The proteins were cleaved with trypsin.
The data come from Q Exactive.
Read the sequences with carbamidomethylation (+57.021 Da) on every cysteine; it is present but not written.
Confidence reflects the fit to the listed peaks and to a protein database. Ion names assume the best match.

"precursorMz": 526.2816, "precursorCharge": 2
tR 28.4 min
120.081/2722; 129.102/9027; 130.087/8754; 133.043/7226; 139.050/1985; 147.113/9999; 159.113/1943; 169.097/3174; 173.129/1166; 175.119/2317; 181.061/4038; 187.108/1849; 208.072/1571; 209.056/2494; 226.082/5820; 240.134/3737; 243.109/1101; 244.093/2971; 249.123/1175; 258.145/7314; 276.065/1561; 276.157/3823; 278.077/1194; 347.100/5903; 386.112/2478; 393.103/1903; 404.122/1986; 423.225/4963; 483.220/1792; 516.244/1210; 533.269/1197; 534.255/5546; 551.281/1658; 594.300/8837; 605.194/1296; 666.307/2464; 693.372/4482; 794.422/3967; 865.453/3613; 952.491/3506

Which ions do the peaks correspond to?
175.119	y1 +R
594.300	y5
693.372	y6 +V
794.422	y7 +T
865.453	y8 +A
952.491	y9 +S
187.108	b2 +VS
258.145	b3 +A
169.097	b2-H2O
240.134	b3-H2O
159.113	a2
120.081	immonium F

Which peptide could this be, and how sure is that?
VSATVGNTFR, near certain

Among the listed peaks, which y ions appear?
y1, y5, y6, y7, y8 and y9.

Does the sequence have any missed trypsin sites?
None.

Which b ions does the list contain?
b2 and b3.

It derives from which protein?
Large ribosomal subunit protein bL21 (rplU, S6A2S2, Treponema pedis), residues 59 to 68.